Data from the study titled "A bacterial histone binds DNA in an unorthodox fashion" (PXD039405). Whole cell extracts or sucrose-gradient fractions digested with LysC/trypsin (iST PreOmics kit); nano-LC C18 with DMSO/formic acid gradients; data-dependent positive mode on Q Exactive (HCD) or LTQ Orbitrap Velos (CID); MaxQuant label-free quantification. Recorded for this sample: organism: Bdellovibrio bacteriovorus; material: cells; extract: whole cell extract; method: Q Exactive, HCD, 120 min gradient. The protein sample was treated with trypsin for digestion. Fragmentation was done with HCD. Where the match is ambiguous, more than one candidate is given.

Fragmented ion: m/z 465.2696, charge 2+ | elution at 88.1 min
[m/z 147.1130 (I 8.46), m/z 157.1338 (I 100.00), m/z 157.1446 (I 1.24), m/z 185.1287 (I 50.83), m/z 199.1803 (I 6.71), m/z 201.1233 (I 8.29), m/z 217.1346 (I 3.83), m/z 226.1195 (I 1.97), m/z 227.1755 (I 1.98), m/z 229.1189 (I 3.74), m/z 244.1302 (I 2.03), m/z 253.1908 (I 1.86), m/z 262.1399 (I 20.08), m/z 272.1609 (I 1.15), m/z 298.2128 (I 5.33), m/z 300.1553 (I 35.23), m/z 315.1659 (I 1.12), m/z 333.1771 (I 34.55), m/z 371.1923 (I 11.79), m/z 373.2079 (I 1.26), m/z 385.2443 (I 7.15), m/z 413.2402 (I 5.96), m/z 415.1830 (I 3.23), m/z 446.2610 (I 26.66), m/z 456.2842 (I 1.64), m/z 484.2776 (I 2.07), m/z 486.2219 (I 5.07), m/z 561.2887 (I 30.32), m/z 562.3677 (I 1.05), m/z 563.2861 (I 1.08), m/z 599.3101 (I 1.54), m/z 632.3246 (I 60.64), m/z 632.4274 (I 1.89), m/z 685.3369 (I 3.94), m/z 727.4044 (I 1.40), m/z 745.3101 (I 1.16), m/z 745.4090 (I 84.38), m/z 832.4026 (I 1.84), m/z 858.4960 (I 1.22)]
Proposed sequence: ALLADIADK [99%]
Mods: none
Molecular formula: C41H72N10O14
Calculated mass: 928.5229 Da
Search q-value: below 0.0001
Protein match: Polyribonucleotide nucleotidyltransferase (pnp, Q6MMS2)
Location: 278-286
Taxon: Bdellovibrio bacteriovorus
Observed mass: 928.525 Da
Peak assignments: y1 147.1130, a2 157.1338, b2 185.1287, int LL-CO 199.1803, int DI-CO 201.1233, int LL 227.1755, int DI 229.1189, y2-H2O 244.1302, y2 262.1399, b3 298.2128, int LAD 300.1553, y3-H2O 315.1659, y3 333.1771, int ADIA 371.1923, y7²⁺ 373.2079, int LLAD 413.2402, int DIAD 415.1830, y4 446.2610, a5 456.2842, b5 484.2776, y5 561.2887, y6 632.3246, y7-H2O 727.4044, y7 745.4090, y8 858.4960